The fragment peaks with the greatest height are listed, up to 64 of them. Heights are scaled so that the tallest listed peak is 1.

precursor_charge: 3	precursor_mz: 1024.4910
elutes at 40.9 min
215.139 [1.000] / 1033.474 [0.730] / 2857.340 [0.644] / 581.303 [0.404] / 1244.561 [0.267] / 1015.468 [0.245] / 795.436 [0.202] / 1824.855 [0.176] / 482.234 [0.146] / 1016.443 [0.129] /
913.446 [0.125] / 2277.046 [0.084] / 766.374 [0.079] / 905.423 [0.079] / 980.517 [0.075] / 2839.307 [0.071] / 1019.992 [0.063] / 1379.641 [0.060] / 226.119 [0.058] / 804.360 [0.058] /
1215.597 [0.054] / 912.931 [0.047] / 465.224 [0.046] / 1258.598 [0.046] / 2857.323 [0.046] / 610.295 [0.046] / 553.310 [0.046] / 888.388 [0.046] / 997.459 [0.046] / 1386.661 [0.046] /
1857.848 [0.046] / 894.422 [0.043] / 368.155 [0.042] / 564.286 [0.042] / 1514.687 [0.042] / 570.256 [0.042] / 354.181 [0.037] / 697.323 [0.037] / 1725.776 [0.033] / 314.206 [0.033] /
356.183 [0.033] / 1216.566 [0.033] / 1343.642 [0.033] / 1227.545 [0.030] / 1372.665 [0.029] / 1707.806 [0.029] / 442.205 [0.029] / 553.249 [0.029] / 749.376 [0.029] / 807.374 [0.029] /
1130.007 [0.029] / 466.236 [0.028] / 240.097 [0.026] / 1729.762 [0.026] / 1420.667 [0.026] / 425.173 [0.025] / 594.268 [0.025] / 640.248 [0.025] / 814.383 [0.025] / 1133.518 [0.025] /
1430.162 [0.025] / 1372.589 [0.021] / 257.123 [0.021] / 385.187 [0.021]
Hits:
1) QQQGQSFTQPQQQQSQSFGQPQQQVPV [0.99]
PTMs: none
Calculated monoisotopic mass: 3070.4493 Da
Error: +0.6 ppm
Intensity explained: 63%
Fragment matches: 215.139 y2, 226.119 int QP, 240.097 b2-NH3, 257.123 b2, 314.206 y3, 368.155 b3-NH3, 385.187 b3, 425.173 b4-NH3, 442.205 b4, 482.234 int QPQQ, 570.256 b5, 581.303 int PQQQV, 610.295 int PQQQQ, 697.323 int PQQQQS, 795.436 y7, 804.360 b7, 888.388 b8-NH3, 905.423 b8, 980.517 y9, 1015.468 b9-H2O, 1016.443 b9-NH3, 1033.474 b9, 1258.598 b11, 1386.661 b12, 1514.687 b13, 1729.762 b15, 1857.848 b16, 2277.046 b20, 2839.307 b25-H2O, 2857.323 b25

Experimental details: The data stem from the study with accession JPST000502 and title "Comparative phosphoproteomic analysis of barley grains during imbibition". Sample details: organism: Hordeum vulgare; strain: Golden Promise; material: embryo; extract: phosphopeptide enrichment (HAMMOC, titania). Protein cleavage by trypsin. Note that the instrument was TripleTOF 5600.